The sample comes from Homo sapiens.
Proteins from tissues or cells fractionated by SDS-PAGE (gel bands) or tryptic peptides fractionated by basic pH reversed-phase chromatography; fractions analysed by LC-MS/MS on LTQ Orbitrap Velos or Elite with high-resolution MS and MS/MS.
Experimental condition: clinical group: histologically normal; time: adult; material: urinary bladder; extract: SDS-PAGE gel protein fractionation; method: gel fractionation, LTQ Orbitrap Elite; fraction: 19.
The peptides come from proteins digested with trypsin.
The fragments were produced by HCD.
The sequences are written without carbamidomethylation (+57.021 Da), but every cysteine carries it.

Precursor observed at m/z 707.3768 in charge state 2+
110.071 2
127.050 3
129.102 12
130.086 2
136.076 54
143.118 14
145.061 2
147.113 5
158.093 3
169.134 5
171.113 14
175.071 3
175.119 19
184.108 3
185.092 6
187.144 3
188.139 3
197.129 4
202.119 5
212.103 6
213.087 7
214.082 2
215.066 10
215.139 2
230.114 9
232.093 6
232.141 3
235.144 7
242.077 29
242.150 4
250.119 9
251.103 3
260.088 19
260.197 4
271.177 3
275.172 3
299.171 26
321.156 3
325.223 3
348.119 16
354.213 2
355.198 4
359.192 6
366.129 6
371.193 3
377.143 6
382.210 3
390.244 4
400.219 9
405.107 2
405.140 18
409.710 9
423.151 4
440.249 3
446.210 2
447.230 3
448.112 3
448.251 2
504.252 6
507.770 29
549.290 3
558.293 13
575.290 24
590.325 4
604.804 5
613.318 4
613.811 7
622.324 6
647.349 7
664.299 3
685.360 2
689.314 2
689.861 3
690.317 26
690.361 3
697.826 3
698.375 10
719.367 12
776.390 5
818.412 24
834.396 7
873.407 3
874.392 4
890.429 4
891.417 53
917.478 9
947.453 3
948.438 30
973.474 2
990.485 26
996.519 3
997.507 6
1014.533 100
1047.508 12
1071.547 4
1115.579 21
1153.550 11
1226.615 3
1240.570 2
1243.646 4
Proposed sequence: GLQTPVKDAGGGTGR (high)
Mods: none; Monoisotopic mass: 1412.7372 Da; Error: +1.3 ppm; Intensity explained: 48%; Source protein: Synemin (SYNM, O15061); Residues: 595-609; Precursor neutral mass: 1412.739 Da
Annotated peaks: a2 = 143.118, y1-NH3 = 158.093, int PV-CO = 169.134, b2 = 171.113, y1 = 175.119, int PV = 197.129, int QT-CO = 202.119, int QT-H2O = 212.103, int QT = 230.114, y2 = 232.141, int LQ = 242.150, a3 = 271.177, b3 = 299.171, int PVK = 325.223, b4-H2O = 382.210, b4 = 400.219, y9++ = 409.710, int LQTP = 440.249, y5 = 447.230, y6 = 504.252, y11++ = 507.770, y12-H2O++ = 549.290, y12++ = 558.293, y7 = 575.290, y13-H2O++ = 613.318, y13-NH3++ = 613.811, y13++ = 622.324, y8 = 690.317, p-H2O++ = 698.375, y9 = 818.412, y10 = 917.478, y11-H2O = 996.519, y11-NH3 = 997.507, y11 = 1014.533, y12 = 1115.579, y13-NH3 = 1226.615, y13 = 1243.646